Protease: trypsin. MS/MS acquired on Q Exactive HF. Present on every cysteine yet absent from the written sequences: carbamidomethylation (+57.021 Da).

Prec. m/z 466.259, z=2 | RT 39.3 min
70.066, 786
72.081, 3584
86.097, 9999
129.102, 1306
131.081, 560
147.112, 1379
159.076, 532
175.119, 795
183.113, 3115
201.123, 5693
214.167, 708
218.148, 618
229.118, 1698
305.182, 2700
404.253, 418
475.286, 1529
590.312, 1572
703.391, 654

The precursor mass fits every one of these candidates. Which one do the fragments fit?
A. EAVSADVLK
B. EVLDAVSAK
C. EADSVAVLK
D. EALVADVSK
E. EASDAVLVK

Chosen: B (EVLDAVSAK).

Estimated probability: 0.99
Matched peaks: immonium V (72.081), immonium L/I (86.097), y1-H2O (129.102), internal SA-CO (131.081), y1 (147.112), internal SA (159.076), a2 (201.123), y2 (218.148), b2 (229.118), y3 (305.182), y4 (404.253), y5 (475.286), y6 (590.312), y7 (703.391)